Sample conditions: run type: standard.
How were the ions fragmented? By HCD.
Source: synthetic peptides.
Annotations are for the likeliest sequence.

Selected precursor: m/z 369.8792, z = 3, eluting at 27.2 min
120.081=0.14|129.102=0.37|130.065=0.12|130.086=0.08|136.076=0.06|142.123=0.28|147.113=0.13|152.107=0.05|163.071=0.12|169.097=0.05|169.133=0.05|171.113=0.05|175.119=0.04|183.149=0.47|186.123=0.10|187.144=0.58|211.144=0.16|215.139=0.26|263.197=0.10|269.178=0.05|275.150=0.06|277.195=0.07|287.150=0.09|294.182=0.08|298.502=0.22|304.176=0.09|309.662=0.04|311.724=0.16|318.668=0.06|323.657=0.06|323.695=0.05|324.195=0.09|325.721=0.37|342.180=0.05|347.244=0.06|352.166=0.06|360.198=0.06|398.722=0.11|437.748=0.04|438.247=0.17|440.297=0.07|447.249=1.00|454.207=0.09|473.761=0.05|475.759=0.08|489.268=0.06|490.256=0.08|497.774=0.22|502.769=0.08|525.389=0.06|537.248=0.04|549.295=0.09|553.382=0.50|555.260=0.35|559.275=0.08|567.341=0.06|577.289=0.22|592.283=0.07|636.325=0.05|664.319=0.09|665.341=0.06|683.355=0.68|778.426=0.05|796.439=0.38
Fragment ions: {"120.081": "imm F", "129.102": "y1-H2O", "130.086": "y1-NH3", "147.113": "y1", "183.149": "int. PL-CO", "187.144": "a2", "211.144": "int. PL", "215.139": "b2", "294.182": "y2", "298.502": "y7 3+", "342.180": "y5 2+", "398.722": "y6 2+", "438.247": "y7-H2O 2+", "447.249": "y7 2+", "497.774": "y8 2+", "537.248": "y4-H2O", "555.260": "y4", "665.341": "y5-H2O", "683.355": "y5", "778.426": "y6-H2O", "796.439": "y6"}
Rank 1: ITPLKTC(cam)FK
P(correct): 0.99
Calculated monoisotopic mass: 1106.6158 Da | Precursor mass error: -0.0 ppm | Cleavages seen: 7 of 8